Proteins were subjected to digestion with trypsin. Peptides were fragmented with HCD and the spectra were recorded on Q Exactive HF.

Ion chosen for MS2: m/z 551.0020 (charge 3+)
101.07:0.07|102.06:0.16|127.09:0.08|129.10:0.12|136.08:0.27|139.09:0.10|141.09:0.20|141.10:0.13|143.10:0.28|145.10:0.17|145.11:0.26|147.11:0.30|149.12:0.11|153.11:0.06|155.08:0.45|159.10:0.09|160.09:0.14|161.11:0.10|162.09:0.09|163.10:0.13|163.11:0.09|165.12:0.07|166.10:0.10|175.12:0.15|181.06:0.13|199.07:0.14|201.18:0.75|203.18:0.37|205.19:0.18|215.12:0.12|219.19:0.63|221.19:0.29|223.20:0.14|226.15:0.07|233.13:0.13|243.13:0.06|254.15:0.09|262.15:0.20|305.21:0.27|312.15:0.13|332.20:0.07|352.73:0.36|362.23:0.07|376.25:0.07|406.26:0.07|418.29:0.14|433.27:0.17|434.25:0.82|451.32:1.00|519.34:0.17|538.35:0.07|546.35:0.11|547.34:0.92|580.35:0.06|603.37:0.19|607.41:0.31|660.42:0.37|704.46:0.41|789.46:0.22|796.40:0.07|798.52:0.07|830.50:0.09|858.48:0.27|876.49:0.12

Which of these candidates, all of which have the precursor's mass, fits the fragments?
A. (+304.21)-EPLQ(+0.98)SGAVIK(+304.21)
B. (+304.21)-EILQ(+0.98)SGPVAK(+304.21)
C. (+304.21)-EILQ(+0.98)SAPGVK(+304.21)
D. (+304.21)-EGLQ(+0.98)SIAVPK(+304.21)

The answer is (+304.21)-EILQ(+0.98)SAPGVK(+304.21), option C. A count of matched b and y ions gives 2 for A, 6 for B, 9 for C and 2 for D.

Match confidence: 99%
Assigned peaks:
* 102.06 = imm. E
* 254.15 = int. PGV
* 305.21 = whole tag
* 352.73 = y4++
* 406.26 = a1
* 434.25 = b1
* 451.32 = y1
* 519.34 = a2
* 547.34 = b2
* 607.41 = y3
* 660.42 = b3
* 704.46 = y4
* 789.46 = b4
* 858.48 = b5-H2O
* 876.49 = b5